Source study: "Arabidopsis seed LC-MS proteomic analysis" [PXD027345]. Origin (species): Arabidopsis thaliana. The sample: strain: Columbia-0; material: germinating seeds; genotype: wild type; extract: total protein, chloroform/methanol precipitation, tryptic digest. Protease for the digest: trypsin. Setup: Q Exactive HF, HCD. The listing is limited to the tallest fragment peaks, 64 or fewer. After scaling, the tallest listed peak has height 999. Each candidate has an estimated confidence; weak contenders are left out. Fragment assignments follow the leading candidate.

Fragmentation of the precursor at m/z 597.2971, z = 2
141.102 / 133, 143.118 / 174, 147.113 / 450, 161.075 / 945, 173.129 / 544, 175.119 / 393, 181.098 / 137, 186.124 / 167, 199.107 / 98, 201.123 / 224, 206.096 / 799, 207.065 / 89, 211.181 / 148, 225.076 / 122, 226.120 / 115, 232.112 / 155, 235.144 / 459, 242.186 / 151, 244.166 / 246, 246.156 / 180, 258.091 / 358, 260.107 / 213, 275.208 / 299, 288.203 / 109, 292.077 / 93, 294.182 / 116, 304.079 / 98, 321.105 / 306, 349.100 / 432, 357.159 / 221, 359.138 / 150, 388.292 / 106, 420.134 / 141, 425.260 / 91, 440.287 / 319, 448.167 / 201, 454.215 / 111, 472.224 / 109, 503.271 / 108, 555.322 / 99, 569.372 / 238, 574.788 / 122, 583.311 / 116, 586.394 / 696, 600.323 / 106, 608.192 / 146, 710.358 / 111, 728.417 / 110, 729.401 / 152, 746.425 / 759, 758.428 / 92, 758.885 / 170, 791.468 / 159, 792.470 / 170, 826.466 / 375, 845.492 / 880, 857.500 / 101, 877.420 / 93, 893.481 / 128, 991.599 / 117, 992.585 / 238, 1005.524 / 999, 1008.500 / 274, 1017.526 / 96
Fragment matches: {"y(8)": 1005.524, "a(1)": 161.075, "y(7)": 845.492, "y(6)": 746.425, "y(5)": 586.394, "y(1)": 147.113, "b(2)": 349.100, "internal-C(cam)P": 258.091, "internal-PTLK": 440.287, "a(2)": 321.105, "y(2)": 275.208, "y(5)-17": 569.372, "internal-VC(cam)P": 357.159, "internal-C(cam)V": 260.107, "b(3)": 448.167, "internal-C(cam)V-28": 232.112, "y(6)-17": 729.401, "internal-LK": 242.186, "internal-C(cam)PT": 359.138, "internal-PT-18": 181.098, "y(6)-18": 728.417, "internal-C(cam)PTL": 472.224, "y(3)": 388.292, "internal-PT": 199.107}
Plausible peptides:
1) (cam)-MC(cam)VC(cam)PTLKK 0.90
Chemical formula: C49H88N14O14S3
Mass error: +2.5 ppm
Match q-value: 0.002
Organism: Arabidopsis thaliana